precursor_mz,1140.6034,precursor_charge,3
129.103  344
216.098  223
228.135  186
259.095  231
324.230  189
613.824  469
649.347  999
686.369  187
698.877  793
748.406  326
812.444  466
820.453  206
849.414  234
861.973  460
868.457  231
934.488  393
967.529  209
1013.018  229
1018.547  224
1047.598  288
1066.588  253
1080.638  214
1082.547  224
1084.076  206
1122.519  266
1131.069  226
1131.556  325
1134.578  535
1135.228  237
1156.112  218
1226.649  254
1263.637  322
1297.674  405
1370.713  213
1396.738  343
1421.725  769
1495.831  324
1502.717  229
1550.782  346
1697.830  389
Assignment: TGQVLEAREEIAVVQVFEGTSELNTSETKVR
Confidence in the match: high, 90%
PTMs: none | Molecular formula: C146H243N41O53 | Theoretical neutral mass: 3418.7580 Da | Matched intensity: 68% | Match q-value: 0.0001 | Measured neutral mass: 3418.788 Da | Stretches of unproven order: T1-I11, G19-T20, S21-E22, T25-R31
Interpreted peaks:
  216.10 internal NT
  228.14 internal QV
  259.10 internal EE
  613.82 b11²⁺
  649.35 b12²⁺
  698.88 b13²⁺
  748.41 b14²⁺
  812.44 b15²⁺
  820.45 y7
  849.41 y15²⁺
  861.97 b16²⁺
  934.49 y8
  1047.60 y9
  1134.58 precursor-H2O³⁺
  1226.65 b11
  1263.64 y11
  1297.67 b12
  1396.74 b13
  1421.73 y13
  1495.83 b14
  1550.78 y14
  1697.83 y15

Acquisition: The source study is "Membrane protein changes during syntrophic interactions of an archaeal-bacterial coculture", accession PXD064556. Species in the dataset: Nitratidesulfovibrio vulgaris str. Hildenborough and Methanococcus maripaludis S2. Enzymatic digestion was performed using trypsin. Note that the data were acquired on Orbitrap Exploris 480 with HCD fragmentation.